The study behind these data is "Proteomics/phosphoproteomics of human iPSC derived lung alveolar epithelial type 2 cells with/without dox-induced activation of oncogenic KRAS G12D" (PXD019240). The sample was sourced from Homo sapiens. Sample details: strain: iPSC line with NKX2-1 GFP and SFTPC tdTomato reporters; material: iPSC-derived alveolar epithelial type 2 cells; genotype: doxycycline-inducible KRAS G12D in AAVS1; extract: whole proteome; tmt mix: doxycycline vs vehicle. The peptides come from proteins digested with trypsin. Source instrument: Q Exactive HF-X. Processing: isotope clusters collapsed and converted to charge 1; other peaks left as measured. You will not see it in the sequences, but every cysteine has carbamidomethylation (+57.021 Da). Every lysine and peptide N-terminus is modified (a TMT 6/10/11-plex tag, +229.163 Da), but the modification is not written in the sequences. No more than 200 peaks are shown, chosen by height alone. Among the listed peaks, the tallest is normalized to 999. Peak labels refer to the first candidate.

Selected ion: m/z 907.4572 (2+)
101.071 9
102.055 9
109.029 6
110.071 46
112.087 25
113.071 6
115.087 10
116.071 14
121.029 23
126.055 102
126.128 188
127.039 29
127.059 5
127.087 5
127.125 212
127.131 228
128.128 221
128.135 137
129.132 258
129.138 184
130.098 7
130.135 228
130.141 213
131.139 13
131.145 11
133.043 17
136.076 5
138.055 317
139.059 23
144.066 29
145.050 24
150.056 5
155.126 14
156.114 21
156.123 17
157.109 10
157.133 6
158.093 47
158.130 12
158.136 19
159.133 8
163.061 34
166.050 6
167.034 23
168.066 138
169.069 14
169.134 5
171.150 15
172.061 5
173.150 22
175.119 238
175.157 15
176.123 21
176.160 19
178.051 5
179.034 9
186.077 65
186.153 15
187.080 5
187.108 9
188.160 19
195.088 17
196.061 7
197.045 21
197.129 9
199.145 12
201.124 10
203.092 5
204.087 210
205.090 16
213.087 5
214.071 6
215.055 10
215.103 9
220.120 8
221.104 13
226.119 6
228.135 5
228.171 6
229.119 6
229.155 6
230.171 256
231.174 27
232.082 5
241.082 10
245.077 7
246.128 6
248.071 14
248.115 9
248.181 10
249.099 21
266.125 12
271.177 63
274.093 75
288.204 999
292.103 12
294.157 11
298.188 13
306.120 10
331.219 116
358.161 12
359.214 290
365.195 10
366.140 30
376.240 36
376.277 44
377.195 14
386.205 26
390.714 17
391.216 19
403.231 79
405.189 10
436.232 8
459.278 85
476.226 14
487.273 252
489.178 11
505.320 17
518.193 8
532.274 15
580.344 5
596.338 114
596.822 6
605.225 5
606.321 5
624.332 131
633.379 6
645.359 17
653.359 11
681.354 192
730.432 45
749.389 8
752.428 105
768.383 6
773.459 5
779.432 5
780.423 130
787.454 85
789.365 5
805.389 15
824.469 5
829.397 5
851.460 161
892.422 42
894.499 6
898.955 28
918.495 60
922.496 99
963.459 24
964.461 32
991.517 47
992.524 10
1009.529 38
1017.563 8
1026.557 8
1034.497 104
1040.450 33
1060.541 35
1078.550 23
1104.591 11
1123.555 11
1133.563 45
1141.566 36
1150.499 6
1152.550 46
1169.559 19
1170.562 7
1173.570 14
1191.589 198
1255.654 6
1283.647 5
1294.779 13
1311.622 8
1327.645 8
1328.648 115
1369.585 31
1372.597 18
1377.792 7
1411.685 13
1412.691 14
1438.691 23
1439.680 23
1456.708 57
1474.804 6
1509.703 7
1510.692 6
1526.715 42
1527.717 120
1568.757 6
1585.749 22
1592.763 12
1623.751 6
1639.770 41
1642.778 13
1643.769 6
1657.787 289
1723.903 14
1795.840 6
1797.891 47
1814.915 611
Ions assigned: 175.119: y1; 288.204: y2; 403.231: y3; 532.274: y4; 645.359: y5; 805.389: y6; 892.422: y7; 963.459: y8; 1034.497: y9; 1133.563: y10; 1327.645: y12; 359.214: b1; 487.273: b2; 624.332: b3; 681.354: b4; 780.423: b5; 851.460: b6; 922.496: b7; 1009.529: b8; 1169.559: b9; 1411.685: b11; 1526.715: b12; 157.109: y1-H2O; 158.093: y1-NH3; 271.177: y2-NH3; 386.205: y3-NH3; 1173.570: y11-NH3; 1438.691: y13-NH3; 606.321: b3-H2O; 991.517: b8-H2O; 331.219: a1; 459.278: a2; 596.338: a3; 653.359: a4; 752.428: a5; 894.499: a7; 1141.566: a9; 195.088: int. HG; 201.124: int. DL-CO; 228.135: int. GVA; 229.119: int. DL; 245.077: int. ED; 248.071: int. SC; 266.125: int. QH; 294.157: int. HGV; 358.161: int. LED; 365.195: int. HGVA; 518.193: int. CLED; 101.071: imm. Q; 102.055: imm. E; 110.071: imm. H; 112.087: imm. R-NH3; 133.043: imm. C(cam); 230.171: tag ion; 126.128: reporter; 127.125: reporter; 127.131: reporter; 128.128: reporter; 128.135: reporter; 129.132: reporter; 129.138: reporter; 130.135: reporter; 130.141: reporter; 131.139: reporter; 131.145: reporter; 176.123: y1 isotope; 231.174: tag ion isotope; 992.524: b8-H2O isotope; 1170.562: b9 isotope; 1412.691: b11 isotope
Possible sequences:
1) EQHGVAASCLEDLR	very strong
Mods: only the fixed ones
Matched intensity: 60%
Cleavages seen: 13 of 13
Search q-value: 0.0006
Protein match: DNA fragmentation factor subunit alpha (DFFA, O00273)
Taxon: Homo sapiens
Measured neutral mass: 1812.900 Da